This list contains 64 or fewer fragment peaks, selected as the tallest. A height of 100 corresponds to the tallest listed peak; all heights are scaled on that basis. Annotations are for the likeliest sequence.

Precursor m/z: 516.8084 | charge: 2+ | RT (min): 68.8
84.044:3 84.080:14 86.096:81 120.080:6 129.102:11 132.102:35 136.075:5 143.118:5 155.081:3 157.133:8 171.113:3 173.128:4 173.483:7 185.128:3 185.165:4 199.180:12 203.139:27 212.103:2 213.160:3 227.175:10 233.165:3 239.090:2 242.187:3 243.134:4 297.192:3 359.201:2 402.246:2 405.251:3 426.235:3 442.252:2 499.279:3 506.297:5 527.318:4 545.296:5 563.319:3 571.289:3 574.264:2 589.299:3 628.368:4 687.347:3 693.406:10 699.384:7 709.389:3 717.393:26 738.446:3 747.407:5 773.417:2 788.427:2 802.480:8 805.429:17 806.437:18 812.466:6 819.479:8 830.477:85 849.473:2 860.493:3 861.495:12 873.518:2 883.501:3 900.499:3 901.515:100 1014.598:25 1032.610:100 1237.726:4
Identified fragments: y1 +I 132.102; y2 +A 203.139; y6 527.318; y7 +T 628.368; b2 +KL 242.187; b3 +Y 405.251; b4 +T 506.297; b5 +G 563.319; b7 +PG 717.393; b7^2+ 359.201; b8 +L 830.477; b9 +A 901.515; y2-H2O 185.128; y8-H2O 773.417; b7-H2O 699.384; b8-H2O 812.466; b9-H2O 883.501; b9-H2O^2+ 442.252; a8 802.480; a9 873.518; prec 1032.610; GL-CO internal 143.118; GP internal 155.081; GL internal 171.113; GPG internal 212.103; immonium K-NH3 84.080; immonium L/I 86.096; immonium Y 136.075
Ranking:
- KLYTGPGLAI (99%)
Calculated monoisotopic mass: 1031.6015 Da
Share of listed intensity explained: 71%
Bond coverage: 7 of 9
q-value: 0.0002
Taxon: Homo sapiens

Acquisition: The sample was sourced from Homo sapiens. Recorded for this sample: run type: fraction series; strain: SK-N-MC expressing HLA-A*02:01; material: cells; health: Ewing sarcoma; treatment: untreated; extract: HLA class I peptides (bb7.2 immunoprecipitation); fraction: 4. No protease step here; the peptides were measured undigested. Spectrometer: Orbitrap Fusion.